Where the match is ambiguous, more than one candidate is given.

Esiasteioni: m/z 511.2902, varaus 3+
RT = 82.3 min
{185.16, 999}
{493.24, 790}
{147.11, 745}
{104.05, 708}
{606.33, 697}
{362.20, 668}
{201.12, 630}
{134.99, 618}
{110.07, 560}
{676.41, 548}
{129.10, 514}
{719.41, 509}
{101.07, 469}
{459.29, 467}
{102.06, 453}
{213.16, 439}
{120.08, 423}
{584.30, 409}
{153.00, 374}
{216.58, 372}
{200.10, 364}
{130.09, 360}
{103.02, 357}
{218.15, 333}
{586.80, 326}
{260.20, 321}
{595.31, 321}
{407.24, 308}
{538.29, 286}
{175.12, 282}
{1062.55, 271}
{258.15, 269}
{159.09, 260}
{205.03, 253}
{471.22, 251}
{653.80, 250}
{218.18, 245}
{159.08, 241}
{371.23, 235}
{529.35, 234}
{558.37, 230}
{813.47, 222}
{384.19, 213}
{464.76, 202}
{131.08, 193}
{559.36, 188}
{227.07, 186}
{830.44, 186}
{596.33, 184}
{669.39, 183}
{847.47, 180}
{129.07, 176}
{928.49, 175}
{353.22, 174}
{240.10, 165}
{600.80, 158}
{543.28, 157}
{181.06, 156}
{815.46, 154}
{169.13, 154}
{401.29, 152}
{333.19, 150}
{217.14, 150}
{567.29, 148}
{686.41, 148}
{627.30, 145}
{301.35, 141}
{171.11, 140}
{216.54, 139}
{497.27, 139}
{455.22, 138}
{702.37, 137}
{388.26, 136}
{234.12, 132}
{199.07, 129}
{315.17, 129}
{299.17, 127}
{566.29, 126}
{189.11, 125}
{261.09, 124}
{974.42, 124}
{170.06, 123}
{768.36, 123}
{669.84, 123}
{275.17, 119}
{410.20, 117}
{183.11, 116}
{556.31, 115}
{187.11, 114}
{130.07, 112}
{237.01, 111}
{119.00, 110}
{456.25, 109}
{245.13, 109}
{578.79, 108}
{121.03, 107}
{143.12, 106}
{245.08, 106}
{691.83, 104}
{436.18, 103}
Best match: VLSAVGSAQLLMSQK 99%
Elemental formula: C66H118N18O21S; Precursor mass error: +3.1 ppm; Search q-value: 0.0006; Protein match: Disks large-associated protein 4 (Dlgap4, B1AZP2); Residues: 842-856; Species: Mus musculus
Explained peaks: 101.07 immonium Q; 104.05 immonium M; 129.10 y1-18; 130.09 y1-17; 147.11 y1; 185.16 a2; 213.16 b2; 258.15 y2-17; 275.17 y2; 315.17 int(SAVG); 353.22 b4-18; 362.20 y3; 371.23 b4; 493.24 y4; 606.33 y5; 719.41 y6; 830.44 y7-17; 847.47 y7; 1062.55 y10

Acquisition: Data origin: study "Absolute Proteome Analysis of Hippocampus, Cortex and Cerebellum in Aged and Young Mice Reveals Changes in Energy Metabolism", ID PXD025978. The sample under study is from Mus musculus. Sample details: strain: C57BL/10J; extract: SDS lysate, MED FASP LysC and trypsin digest. Enzymatic digestion was performed using trypsin. Setup: Q Exactive HF, HCD.